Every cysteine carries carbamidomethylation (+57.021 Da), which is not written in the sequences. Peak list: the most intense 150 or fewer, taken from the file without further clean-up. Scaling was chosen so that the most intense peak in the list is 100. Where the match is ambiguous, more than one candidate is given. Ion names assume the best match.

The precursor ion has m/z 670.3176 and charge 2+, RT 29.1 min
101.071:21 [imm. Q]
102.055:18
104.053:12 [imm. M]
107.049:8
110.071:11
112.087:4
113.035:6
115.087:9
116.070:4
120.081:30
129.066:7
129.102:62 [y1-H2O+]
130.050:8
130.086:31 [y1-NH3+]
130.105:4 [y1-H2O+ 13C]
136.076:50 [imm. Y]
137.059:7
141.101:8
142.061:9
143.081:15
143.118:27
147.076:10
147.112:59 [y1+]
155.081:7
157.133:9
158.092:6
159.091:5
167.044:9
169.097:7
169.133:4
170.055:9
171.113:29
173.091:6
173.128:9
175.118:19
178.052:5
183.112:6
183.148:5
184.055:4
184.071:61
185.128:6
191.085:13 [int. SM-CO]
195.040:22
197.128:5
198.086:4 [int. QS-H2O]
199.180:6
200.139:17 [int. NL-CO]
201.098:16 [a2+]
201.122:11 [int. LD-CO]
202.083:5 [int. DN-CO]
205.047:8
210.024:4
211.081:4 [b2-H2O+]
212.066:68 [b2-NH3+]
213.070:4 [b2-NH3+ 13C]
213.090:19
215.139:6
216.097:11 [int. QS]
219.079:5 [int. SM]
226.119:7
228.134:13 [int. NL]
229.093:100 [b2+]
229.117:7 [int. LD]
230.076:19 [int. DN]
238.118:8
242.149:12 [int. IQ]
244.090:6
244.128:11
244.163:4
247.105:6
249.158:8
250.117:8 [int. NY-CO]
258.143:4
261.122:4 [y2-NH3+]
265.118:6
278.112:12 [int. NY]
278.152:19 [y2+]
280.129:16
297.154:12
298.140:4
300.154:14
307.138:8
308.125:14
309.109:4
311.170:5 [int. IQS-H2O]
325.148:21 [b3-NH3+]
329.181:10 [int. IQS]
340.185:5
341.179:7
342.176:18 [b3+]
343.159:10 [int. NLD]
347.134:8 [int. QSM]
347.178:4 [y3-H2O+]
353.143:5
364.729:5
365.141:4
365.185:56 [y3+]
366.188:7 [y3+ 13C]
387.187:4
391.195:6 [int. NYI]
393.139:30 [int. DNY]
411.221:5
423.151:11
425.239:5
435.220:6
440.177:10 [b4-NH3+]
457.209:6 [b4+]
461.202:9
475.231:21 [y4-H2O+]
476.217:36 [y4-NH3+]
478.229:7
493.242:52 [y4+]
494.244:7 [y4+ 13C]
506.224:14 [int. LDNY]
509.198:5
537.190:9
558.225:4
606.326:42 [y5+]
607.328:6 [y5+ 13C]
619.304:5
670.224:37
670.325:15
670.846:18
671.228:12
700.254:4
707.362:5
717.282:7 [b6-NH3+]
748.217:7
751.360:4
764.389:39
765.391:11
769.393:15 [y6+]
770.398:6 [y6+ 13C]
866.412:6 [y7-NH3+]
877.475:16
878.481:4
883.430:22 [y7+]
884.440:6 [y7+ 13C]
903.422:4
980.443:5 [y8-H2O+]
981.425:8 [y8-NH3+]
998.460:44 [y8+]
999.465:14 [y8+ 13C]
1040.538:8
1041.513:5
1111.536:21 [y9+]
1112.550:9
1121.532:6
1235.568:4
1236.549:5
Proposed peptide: NNLDNYIQSMK 99%
Modifications: none; Molecular formula: C56H90N16O20S; Monoisotopic mass: 1338.6238 Da; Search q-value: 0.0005; Observed mass: 1338.621 Da

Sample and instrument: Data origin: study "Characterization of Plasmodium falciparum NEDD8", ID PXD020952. The sample was obtained from Plasmodium falciparum D10. Recorded for this sample: strain: D10; material: asexual erythrocytic stage parasites (saponin-isolated); treatment: anti-HA immunoprecipitation; medium: RPMI1640-albumax in human erythrocytes; time: asynchronous culture; extract: anti-HA immunoprecipitate, in-gel trypsin digest. Enzyme: trypsin. Spectra were acquired by HCD fragmentation; the instrument was Q Exactive HF.